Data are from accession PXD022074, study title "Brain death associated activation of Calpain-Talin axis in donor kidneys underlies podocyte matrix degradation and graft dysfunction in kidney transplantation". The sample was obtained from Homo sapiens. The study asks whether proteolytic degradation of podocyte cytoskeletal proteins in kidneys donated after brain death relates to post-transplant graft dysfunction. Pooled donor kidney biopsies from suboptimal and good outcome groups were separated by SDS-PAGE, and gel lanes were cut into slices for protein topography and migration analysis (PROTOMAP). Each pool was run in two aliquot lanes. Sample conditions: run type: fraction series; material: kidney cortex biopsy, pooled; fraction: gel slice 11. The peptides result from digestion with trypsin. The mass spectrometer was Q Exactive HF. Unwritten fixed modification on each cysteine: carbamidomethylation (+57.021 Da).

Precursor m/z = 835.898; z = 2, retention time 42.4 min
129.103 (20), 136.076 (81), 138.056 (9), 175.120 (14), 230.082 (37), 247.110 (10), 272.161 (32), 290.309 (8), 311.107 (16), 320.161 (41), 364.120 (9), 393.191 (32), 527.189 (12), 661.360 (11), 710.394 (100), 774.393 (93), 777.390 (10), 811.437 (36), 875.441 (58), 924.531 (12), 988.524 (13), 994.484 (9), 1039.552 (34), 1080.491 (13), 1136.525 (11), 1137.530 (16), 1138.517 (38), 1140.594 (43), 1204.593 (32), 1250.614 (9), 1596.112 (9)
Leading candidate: GVYM[Oxidation]TDITPQGVAM[Oxidation]R (prob. 99%)
Modified residues: oxidation on M4 and oxidation on M14
Chemical formula: C70H115N19O24S2
Share of listed intensity explained: 64%
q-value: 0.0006
Observed mass: 1669.781 Da
Residues whose order the peaks leave open: G1-Y3, T5-D6, P9-V12, A13-M14
Ions assigned:
129.103 20 a2
136.076 81 immonium Y
138.056 9 unknown
175.120 14 y1
230.082 37 unknown
247.110 10 unknown
272.161 32 unknown
290.309 8 unknown
311.107 16 int(YM[Oxidation])
320.161 41 b3
364.120 9 int(M[Oxidation]TD)
393.191 32 y3
527.189 12 unknown
661.360 11 unknown
710.394 100 y7-CH4SO
774.393 93 y7
777.390 10 unknown
811.437 36 unknown
875.441 58 y8
924.531 12 y9-CH4SO
988.524 13 y9
994.484 9 unknown
1039.552 34 y10-CH4SO
1080.491 13 unknown
1136.525 11 unknown
1137.530 16 unknown
1138.517 38 unknown
1140.594 43 unknown
1204.593 32 y11
1250.614 9 unknown
1596.112 9 unknown